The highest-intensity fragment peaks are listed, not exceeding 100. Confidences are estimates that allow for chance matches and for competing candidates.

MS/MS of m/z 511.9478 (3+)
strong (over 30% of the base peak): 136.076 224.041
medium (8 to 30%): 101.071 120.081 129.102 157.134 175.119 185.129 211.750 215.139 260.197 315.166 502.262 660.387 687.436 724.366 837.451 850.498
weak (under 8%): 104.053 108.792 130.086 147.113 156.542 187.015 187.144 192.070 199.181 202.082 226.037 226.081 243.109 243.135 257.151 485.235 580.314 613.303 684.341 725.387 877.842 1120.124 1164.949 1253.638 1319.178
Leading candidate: LEQNQAYSNLLLK
Certainty: very high
PTMs: none
Theoretical neutral mass: 1532.8199 Da
Share of listed intensity explained: 36%
Bond coverage: 8 of 12
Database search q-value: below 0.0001
From protein: Probable ribosomal RNA small subunit methyltransferase B (rsmB, P94464)
Protein positions: 17-29
Observed mass: 1532.822 Da
Ions assigned: 147.113 = y_1, 260.197 = y_2, 187.144 = y_3 2+, 687.436 = y_6, 850.498 = y_7, 243.135 = b_2, 485.235 = b_4, 613.303 = b_5, 684.341 = b_6, 129.102 = y_1-H2O, 130.086 = y_1-NH3, 215.139 = a_2, 315.166 = int. SNL, 101.071 = imm(Q), 136.076 = imm(Y)

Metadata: Sample source (organism): Bacillus subtilis subsp. subtilis str. 168. The sample: strain: 168. Protein digestion was performed with trypsin. Mass spectrometer used: Q Exactive.